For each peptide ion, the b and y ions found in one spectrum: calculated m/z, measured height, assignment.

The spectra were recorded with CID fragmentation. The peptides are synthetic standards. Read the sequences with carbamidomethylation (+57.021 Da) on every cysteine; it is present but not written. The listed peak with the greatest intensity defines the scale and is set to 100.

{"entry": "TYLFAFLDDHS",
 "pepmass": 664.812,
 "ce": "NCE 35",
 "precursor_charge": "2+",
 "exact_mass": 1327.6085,
 "mz_array": [243.109, 265.118, 358.136, 367.161, 378.202, 402.680, 473.163, 476.214, 525.271, 532.756, 586.247, 596.308, 612.290, 614.288, 733.315, 743.376, 804.352, 856.460, 951.421, 971.487, 1064.505, 1086.514, 1223.573, 1227.568],
 "intensity_array": [1, 42, 4, 1, 35, 1, 38, 1, 18, 18, 41, 29, 18, 3, 85, 20, 78, 26, 100, 5, 87, 1, 1, 1],
 "annotation": ["y2", "b2", "y3", "y6++", "b3", "y7++", "y4", "y8++", "b4", "y9++", "y5", "b5", "b10++", "y10++", "y6", "b6", "y7", "b7", "y8", "b8", "y9", "b9", "b10", "y10"]}

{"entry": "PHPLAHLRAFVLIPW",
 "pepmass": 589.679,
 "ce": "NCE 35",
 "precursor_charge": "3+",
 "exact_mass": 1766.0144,
 "mz_array": [166.589, 205.097, 223.132, 235.119, 302.150, 327.180, 332.172, 415.234, 445.256, 461.772, 501.300, 516.293, 528.318, 570.825, 626.372, 627.386, 653.352, 661.890, 676.901, 718.432, 766.436, 766.959, 774.455, 781.970, 845.492, 922.537, 993.574, 1001.593, 1114.677, 1140.642, 1239.711, 1352.795],
 "intensity_array": [1, 5, 1, 2, 100, 1, 1, 4, 1, 2, 1, 1, 1, 33, 1, 1, 1, 1, 32, 1, 1, 4, 1, 16, 1, 1, 1, 1, 1, 1, 1, 1],
 "annotation": ["b3++", "y1", "b4++", "b2", "y2", "b6++", "b3", "y3", "b4", "b8++", "y8++", "b5", "y4", "b10++", "y10++", "y5", "b6", "y11++", "b12++", "y12++", "b7", "y13++", "y6", "b14++", "y7", "b8", "b9", "y8", "y9", "b10", "b11", "b12"]}

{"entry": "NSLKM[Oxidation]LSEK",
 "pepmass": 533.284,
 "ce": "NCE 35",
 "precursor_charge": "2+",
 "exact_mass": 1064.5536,
 "mz_array": [202.082, 222.134, 276.155, 312.157, 315.166, 352.194, 363.187, 376.205, 395.710, 432.747, 443.261, 460.231, 476.263, 476.271, 590.297, 623.307, 703.381, 751.402, 790.413, 864.486, 919.455, 951.518],
 "intensity_array": [19, 4, 18, 2, 32, 1, 29, 16, 4, 35, 15, 21, 100, 100, 5, 65, 17, 80, 15, 31, 40, 3],
 "annotation": ["b2", "b4++", "y2", "y5++", "b3", "b6++", "y3", "y6++", "b7++", "y7++", "b4", "b8++", "y8++", "y4", "b5", "y5", "b6", "y6", "b7", "y7", "b8", "y8"]}

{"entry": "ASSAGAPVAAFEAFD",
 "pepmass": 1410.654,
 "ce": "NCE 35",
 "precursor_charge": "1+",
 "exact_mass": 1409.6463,
 "mz_array": [445.204, 481.193, 542.257, 628.261, 641.325, 699.298, 712.362, 770.336, 783.400, 869.404, 930.468, 966.457, 1037.494, 1059.510, 1094.515, 1130.548, 1165.552, 1252.584, 1277.616, 1339.616],
 "intensity_array": [2, 2, 1, 3, 6, 3, 10, 9, 13, 1, 14, 100, 10, 26, 32, 38, 10, 16, 62, 1],
 "annotation": ["b6", "y4", "b7", "y5", "b8", "y6", "b9", "y7", "b10", "y8", "b11", "y9", "y10", "b12", "y11", "b13", "y12", "y13", "b14", "y14"]}

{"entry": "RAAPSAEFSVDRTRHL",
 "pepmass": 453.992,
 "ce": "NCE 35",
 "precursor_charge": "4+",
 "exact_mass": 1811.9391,
 "mz_array": [132.102, 150.095, 176.108, 198.621, 213.135, 228.142, 228.146, 242.137, 277.656, 299.183, 299.507, 328.518, 341.709, 342.177, 377.540, 396.235, 399.222, 420.555, 425.262, 429.886, 444.234, 448.757, 473.244, 483.267, 492.273, 505.595, 508.762, 515.602, 526.310, 529.274, 554.305, 561.289, 565.807, 566.275, 630.328, 644.326, 665.847, 682.411, 683.347, 694.849, 709.363, 772.900, 793.408, 830.416, 841.430, 1016.516],
 "intensity_array": [1, 1, 1, 1, 1, 3, 3, 1, 1, 7, 7, 1, 2, 6, 18, 1, 2, 3, 1, 1, 8, 2, 1, 9, 33, 2, 4, 2, 1, 5, 10, 4, 45, 41, 100, 1, 8, 1, 7, 1, 3, 1, 1, 1, 1, 1],
 "annotation": ["y1", "b3++", "y4+++", "b4++", "y3++", "y5+++", "b2", "b5++", "b6++", "b3", "y7+++", "y8+++", "y5++", "b7++", "y9+++", "b4", "y6++", "y10+++", "y3", "b12+++", "y11+++", "y7++", "y12+++", "b5", "y8++", "y13+++", "b10++", "b14+++", "y4", "y14+++", "b6", "b15+++", "y9++", "b11++", "y10++", "b12++", "y11++", "y5", "b7", "b13++", "y12++", "b14++", "y14++", "b8", "b15++", "b10"]}

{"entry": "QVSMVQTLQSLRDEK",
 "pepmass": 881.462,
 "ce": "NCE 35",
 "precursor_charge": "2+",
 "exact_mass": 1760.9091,
 "mz_array": [276.155, 315.166, 391.182, 438.233, 446.207, 545.275, 545.299, 547.283, 609.328, 660.367, 673.334, 686.374, 724.382, 743.888, 747.400, 767.898, 774.381, 808.409, 875.458, 887.466, 988.542, 1015.524, 1089.590, 1102.556, 1215.640, 1217.648, 1316.717, 1371.741, 1447.757, 1486.768, 1534.789, 1615.811, 1633.858],
 "intensity_array": [20, 3, 8, 2, 4, 5, 5, 24, 6, 14, 3, 12, 12, 23, 47, 100, 4, 42, 8, 3, 25, 6, 44, 2, 2, 46, 17, 9, 5, 52, 16, 7, 2],
 "annotation": ["y2", "b3", "y3", "y7++", "b4", "b5", "y9++", "y4", "y10++", "y5", "b6", "b12++", "y12++", "b13++", "y6", "y13++", "b7", "b14++", "y7", "b8", "y8", "b9", "y9", "b10", "b11", "y10", "y11", "b12", "y12", "b13", "y13", "b14", "y14"]}

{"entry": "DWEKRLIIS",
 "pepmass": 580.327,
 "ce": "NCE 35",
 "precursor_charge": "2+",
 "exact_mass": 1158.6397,
 "mz_array": [219.134, 301.205, 302.114, 332.218, 358.180, 365.253, 414.722, 429.774, 431.156, 445.302, 471.264, 522.814, 527.806, 559.251, 601.403, 715.352, 729.498, 828.436, 858.541, 941.520, 1044.620, 1054.604],
 "intensity_array": [7, 1, 24, 1, 1, 3, 8, 8, 8, 1, 50, 100, 82, 2, 12, 6, 28, 12, 20, 30, 1, 1],
 "annotation": ["y2", "y5++", "b2", "y3", "b5++", "y6++", "b6++", "y7++", "b3", "y4", "b7++", "y8++", "b8++", "b4", "y5", "b5", "y6", "b6", "y7", "b7", "y8", "b8"]}

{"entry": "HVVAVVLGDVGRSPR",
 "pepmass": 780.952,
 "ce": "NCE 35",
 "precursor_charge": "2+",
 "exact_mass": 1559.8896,
 "mz_array": [237.135, 272.172, 336.203, 359.204, 388.245, 407.240, 422.225, 495.293, 506.309, 515.305, 523.803, 528.301, 572.326, 605.377, 613.354, 645.370, 662.888, 671.395, 693.896, 712.423, 718.461, 775.482, 786.422, 843.443, 890.509, 956.527, 989.578, 1046.599, 1055.596, 1154.664, 1202.700, 1225.701, 1289.732, 1324.770, 1386.785],
 "intensity_array": [4, 5, 6, 9, 3, 8, 5, 2, 23, 15, 5, 6, 7, 26, 16, 8, 9, 100, 8, 7, 29, 2, 2, 8, 55, 12, 8, 14, 11, 6, 12, 4, 8, 3, 6],
 "annotation": ["b2", "y2", "b3", "y3", "b8++", "b4", "y8++", "b10++", "b5", "y4", "b11++", "y10++", "y5", "b6", "y12++", "b13++", "y13++", "y6", "b14++", "y14++", "b7", "b8", "y7", "y8", "b9", "y9", "b10", "b11", "y10", "y11", "b12", "y12", "b13", "y13", "b14"]}

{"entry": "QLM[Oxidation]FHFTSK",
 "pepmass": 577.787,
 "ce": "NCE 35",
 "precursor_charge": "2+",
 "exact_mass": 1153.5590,
 "mz_array": [234.145, 241.634, 242.150, 310.164, 335.193, 337.160, 383.698, 389.185, 410.694, 457.215, 482.261, 504.734, 513.758, 619.320, 673.313, 766.388, 820.381, 913.424, 921.429, 1008.461, 1026.508],
 "intensity_array": [27, 2, 24, 2, 48, 5, 4, 19, 1, 45, 100, 16, 33, 66, 20, 79, 16, 86, 21, 17, 11],
 "annotation": ["y2", "y4++", "b2", "y5++", "y3", "b5++", "y6++", "b3", "b6++", "y7++", "y4", "b8++", "y8++", "y5", "b5", "y6", "b6", "y7", "b7", "b8", "y8"]}

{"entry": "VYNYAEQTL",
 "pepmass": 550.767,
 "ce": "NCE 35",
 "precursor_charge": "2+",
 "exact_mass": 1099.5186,
 "mz_array": [233.150, 263.139, 361.208, 377.182, 490.251, 540.245, 561.288, 611.282, 724.351, 740.325, 838.394, 868.384, 969.431, 1001.457],
 "intensity_array": [25, 7, 68, 26, 85, 41, 26, 79, 34, 100, 7, 39, 41, 1],
 "annotation": ["y2", "b2", "y3", "b3", "y4", "b4", "y5", "b5", "y6", "b6", "y7", "b7", "b8", "y8"]}

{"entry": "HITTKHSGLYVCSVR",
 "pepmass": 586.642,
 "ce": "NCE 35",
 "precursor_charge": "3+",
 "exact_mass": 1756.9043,
 "mz_array": [175.119, 176.603, 181.113, 227.126, 251.150, 261.129, 274.187, 291.174, 352.198, 361.219, 392.195, 403.219, 431.730, 448.737, 453.246, 477.247, 488.272, 521.250, 569.804, 581.341, 619.338, 620.318, 653.340, 699.353, 718.399, 742.869, 754.388, 783.382, 792.404, 805.432, 810.930, 862.453, 896.466, 953.487, 975.537, 1040.519, 1138.600, 1177.578, 1237.669],
 "intensity_array": [4, 1, 1, 3, 33, 3, 2, 3, 4, 3, 3, 7, 3, 4, 6, 4, 16, 18, 47, 38, 6, 19, 6, 7, 4, 7, 100, 28, 6, 6, 26, 1, 6, 13, 2, 13, 1, 5, 1],
 "annotation": ["y1", "b3++", "y3++", "b4++", "b2", "y4++", "y2", "b5++", "b3", "y3", "y6++", "b7++", "b8++", "y7++", "b4", "y8++", "b9++", "y4", "b10++", "b5", "b11++", "y5", "y11++", "b12++", "b6", "b13++", "y13++", "y6", "b14++", "b7", "y14++", "b8", "y7", "y8", "b9", "y9", "b10", "y10", "b11"]}

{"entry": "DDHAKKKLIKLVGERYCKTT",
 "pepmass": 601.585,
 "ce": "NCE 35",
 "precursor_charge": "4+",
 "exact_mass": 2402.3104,
 "mz_array": [175.108, 220.082, 221.113, 231.061, 255.123, 275.152, 284.130, 312.847, 319.820, 336.655, 348.177, 349.208, 368.120, 371.850, 393.240, 409.545, 412.225, 414.705, 430.935, 439.157, 452.243, 468.767, 479.227, 489.938, 507.737, 509.239, 525.309, 525.979, 527.632, 570.331, 578.012, 589.356, 613.029, 613.814, 632.367, 645.898, 655.727, 672.302, 677.861, 679.406, 685.710, 695.347, 695.432, 725.093, 728.409, 734.403, 762.091, 763.435, 788.464, 790.945, 823.442, 828.403, 854.993, 866.515, 919.040, 936.526, 957.446, 1014.467, 1018.606, 1028.062, 1049.610, 1087.135, 1092.109, 1113.536, 1142.633, 1144.649, 1177.705, 1226.620, 1290.789, 1354.715, 1446.879],
 "intensity_array": [1, 1, 4, 2, 1, 1, 1, 1, 1, 1, 2, 2, 9, 1, 1, 1, 10, 5, 1, 6, 4, 7, 3, 5, 11, 3, 17, 10, 22, 10, 5, 25, 4, 26, 2, 13, 5, 3, 38, 20, 17, 19, 19, 14, 100, 26, 29, 7, 6, 23, 6, 2, 7, 1, 4, 3, 1, 3, 1, 1, 3, 1, 1, 1, 1, 1, 1, 1, 1, 1, 1],
 "annotation": ["y3++", "b4++", "y2", "b2", "y4++", "b7+++", "b5++", "b8+++", "y7+++", "y5++", "b6++", "y3", "b3", "y9+++", "b10+++", "y10+++", "b7++", "y6++", "b11+++", "b4", "y11+++", "b8++", "y7++", "y12+++", "y8++", "y4", "b9++", "b14+++", "y13+++", "y14+++", "b15+++", "b10++", "y15+++", "y10++", "b16+++", "b11++", "y16+++", "y5", "y11++", "y17+++", "b17+++", "b6", "b12++", "y18+++", "b18+++", "y12++", "b19+++", "y19+++", "b14++", "y13++", "b7", "y6", "y14++", "b15++", "y15++", "b8", "y7", "y8", "y17++", "b17++", "b9", "y18++", "b18++", "y9", "b19++", "y19++", "b10", "y10", "b11", "y11", "b13"]}

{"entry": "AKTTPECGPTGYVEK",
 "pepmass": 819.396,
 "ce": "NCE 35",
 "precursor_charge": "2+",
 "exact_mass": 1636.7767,
 "mz_array": [276.155, 301.187, 375.224, 394.684, 402.235, 425.719, 471.721, 499.287, 505.734, 538.287, 550.756, 570.255, 595.309, 618.782, 628.330, 669.306, 681.822, 696.356, 719.830, 746.343, 783.877, 788.361, 793.409, 845.382, 850.430, 1010.461, 1043.483, 1100.504, 1139.504, 1236.557, 1263.567, 1337.604, 1362.636, 1438.652, 1491.678],
 "intensity_array": [3, 4, 5, 1, 12, 1, 1, 1, 1, 3, 1, 1, 7, 24, 5, 7, 1, 2, 1, 2, 8, 32, 7, 3, 16, 18, 5, 3, 5, 100, 9, 19, 13, 26, 9],
 "annotation": ["y2", "b3", "y3", "b7++", "b4", "y8++", "b9++", "b5", "y9++", "y4", "b11++", "y10++", "y5", "y11++", "b6", "y12++", "b13++", "y6", "y13++", "b14++", "y14++", "b7", "y7", "b8", "y8", "y9", "b10", "b11", "y10", "y11", "b12", "y12", "b13", "y13", "b14"]}